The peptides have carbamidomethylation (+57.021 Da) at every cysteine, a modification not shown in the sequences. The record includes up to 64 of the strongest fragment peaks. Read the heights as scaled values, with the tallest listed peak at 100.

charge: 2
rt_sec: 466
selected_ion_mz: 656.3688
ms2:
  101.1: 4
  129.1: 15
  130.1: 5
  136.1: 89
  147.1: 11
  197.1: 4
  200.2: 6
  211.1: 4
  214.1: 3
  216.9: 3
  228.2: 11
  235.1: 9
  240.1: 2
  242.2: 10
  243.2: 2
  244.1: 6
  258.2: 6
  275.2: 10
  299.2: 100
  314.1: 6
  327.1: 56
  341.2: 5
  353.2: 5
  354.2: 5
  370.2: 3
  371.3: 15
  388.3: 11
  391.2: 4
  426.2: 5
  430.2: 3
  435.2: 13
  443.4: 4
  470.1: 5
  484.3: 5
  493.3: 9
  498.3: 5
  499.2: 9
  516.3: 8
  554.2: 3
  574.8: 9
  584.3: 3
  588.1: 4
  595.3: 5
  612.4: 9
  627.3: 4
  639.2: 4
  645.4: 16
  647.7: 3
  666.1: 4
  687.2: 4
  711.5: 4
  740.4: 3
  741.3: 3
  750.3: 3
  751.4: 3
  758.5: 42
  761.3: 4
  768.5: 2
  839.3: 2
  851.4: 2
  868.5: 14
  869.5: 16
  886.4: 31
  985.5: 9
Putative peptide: YYVQLEQLKK
ID confidence: 0.99
Alternative assignments: none in contention
Molecular formula: C62H98N14O17 | Calculated mass: 1310.7234 Da | Intensity explained: 58% | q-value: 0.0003 | Neutral mass: 1310.723 Da | Order not shown by the fragments: none
Fragment matches: 129.1 y1-H2O+, 147.1 y1+, 258.2 y2-NH3+, 275.2 y2+, 299.2 a2+, 327.1 b2+, 370.2 y3-H2O+, 388.3 y3+, 426.2 b3+, 493.3 y8++, 498.3 y4-H2O+, 499.2 y4-NH3+, 516.3 y4+, 554.2 b4+, 574.8 y9++, 627.3 y5-H2O+, 645.4 y5+, 740.4 y6-H2O+, 758.5 y6+, 868.5 y7-H2O+, 869.5 y7-NH3+, 886.4 y7+, 985.5 y8+

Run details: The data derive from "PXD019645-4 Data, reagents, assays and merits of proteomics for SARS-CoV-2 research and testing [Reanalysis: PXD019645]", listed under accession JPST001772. Enzymatic digestion was performed using trypsin. Instrument used: Orbitrap Fusion Lumos. Fragment m/z values are accurate only to about 0.5.